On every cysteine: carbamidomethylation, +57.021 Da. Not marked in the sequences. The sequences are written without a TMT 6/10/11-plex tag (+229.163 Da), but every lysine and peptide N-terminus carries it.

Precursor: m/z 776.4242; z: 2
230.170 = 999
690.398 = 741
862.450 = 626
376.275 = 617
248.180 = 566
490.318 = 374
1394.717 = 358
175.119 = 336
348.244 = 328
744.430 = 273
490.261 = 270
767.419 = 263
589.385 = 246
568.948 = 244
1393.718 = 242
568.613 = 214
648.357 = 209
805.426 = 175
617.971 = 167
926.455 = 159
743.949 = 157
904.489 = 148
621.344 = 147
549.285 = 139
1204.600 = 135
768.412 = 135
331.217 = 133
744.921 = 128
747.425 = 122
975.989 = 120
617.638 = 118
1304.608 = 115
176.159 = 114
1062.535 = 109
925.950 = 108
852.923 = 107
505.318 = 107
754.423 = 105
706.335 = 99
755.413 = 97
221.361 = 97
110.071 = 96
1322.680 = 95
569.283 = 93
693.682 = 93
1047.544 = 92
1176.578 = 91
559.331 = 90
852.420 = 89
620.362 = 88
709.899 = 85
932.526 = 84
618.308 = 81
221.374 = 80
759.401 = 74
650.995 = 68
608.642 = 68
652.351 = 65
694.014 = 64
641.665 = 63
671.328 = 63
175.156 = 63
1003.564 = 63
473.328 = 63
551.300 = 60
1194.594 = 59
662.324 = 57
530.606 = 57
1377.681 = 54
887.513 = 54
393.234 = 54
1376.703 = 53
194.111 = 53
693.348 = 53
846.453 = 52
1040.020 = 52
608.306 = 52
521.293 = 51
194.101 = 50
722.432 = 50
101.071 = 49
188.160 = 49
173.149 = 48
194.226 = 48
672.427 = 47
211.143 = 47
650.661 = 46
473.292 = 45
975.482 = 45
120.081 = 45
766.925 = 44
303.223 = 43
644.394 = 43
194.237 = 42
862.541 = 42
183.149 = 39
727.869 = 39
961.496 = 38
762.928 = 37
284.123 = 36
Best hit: TW(diox)VVDGQEK (confidence 0.90)
Modified residues: dioxidation on W2; Chemical formula: C63[13C]8H112N14[15N]2O22; Bond coverage: 7 of 8; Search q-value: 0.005; From protein: IMP cyclohydrolase (DQK91_04830, A0A6P1ZNU9); Location: 35-43; Measured neutral mass: 1550.834 Da; Order not shown by the fragments: G6-Q7
Assigned peaks:
101.071: immonium Q
230.170: tag ion
303.223: a1
331.217: b1
376.275: y1
505.318: y2
521.293: a2
549.285: b2
620.362: a3
648.357: b3
690.398: y4
747.425: b4
767.419: parent-H2O++
805.426: y5
862.450: b5
904.489: y6
1003.564: y7
1047.544: b7
1176.578: b8
1204.600: y8-NH3

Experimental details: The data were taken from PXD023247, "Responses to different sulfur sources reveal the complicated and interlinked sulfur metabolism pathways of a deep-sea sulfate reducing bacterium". Origin (species): Oceanidesulfovibrio marinus. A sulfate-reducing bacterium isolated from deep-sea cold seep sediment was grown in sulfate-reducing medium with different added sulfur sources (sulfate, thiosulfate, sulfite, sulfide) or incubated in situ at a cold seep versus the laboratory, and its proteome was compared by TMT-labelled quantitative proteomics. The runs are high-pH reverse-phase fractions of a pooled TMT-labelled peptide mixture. Sample conditions: run type: fraction series; strain: CS1; material: cells. For digestion, trypsin was used. MS2 spectra: HCD, acquired on Q Exactive Plus.